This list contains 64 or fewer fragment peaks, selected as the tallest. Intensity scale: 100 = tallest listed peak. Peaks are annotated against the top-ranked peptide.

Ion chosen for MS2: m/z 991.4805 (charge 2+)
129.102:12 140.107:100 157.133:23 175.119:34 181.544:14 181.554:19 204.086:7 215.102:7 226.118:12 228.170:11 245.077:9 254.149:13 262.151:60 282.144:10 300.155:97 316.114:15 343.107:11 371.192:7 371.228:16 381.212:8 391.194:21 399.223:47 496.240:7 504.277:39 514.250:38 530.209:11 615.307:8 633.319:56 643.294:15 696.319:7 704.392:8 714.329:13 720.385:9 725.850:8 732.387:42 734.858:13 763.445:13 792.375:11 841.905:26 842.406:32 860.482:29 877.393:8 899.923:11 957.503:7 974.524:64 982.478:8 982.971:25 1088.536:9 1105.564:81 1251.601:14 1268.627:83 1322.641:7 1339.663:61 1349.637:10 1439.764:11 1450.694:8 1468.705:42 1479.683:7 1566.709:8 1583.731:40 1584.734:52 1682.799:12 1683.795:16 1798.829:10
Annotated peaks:
175.119,y1 +R
262.151,y2 +S
391.194,y3 +E
504.277,y4 +L
633.319,y5 +E
732.387,y6 +V
860.482,y7 +K
974.524,y8 +N
1105.564,y9 +M
1268.627,y10 +Y
1339.663,y11 +A
1468.705,y12 +E
734.858,y12(2+)
1583.731,y13 +D
792.375,y13(2+)
1682.799,y14 +V
841.905,y14(2+)
300.155,b2 +(prop)-KD
399.223,b3 +V
514.250,b4 +D
643.294,b5 +E
714.329,b6 +A
877.393,b7 +Y
1349.637,b11
615.307,y5-H2O
957.503,y8-NH3
1088.536,y9-NH3
1251.601,y10-NH3
1322.641,y11-NH3
1450.694,y12-H2O
725.850,y12-H2O(2+)
1566.709,y13-NH3
282.144,b2-H2O
381.212,b3-H2O
496.240,b4-H2O
696.319,b6-H2O
157.133,a1
371.228,a3
982.478,prec-H2O(2+)
982.971,prec-NH3(2+)
215.102,int DV
228.170,int KV
245.077,int DE
316.114,int DEA
842.406,y14(2+) iso1
1584.734,y13 iso1
1683.795,y14 iso1
First choice: (prop)-KDVDEAYMNKVELESR
Confidence in the match: fairly high, 90%
Modified residues: propionylation on the N-terminus | Molecular formula: C84H136N22O31S | Matched intensity: 82% | Bonds covered: 14 of 15 | From protein: Keratin, type II cytoskeletal 8 (KRT8, P05787) | Precursor neutral mass: 1980.946 Da

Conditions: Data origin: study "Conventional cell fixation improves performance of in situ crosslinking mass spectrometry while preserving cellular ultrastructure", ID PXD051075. Species listed for the study: Escherichia coli and Homo sapiens. Sample details: strain: A549; material: cells; treatment: 4% formaldehyde fixation; dose: 1 mM labeling reagent; time: 30 min labeling; medium: Ham's F-12K with 10% FBS. Protease: trypsin. Spectra from Orbitrap Eclipse, fragmentation method HCD.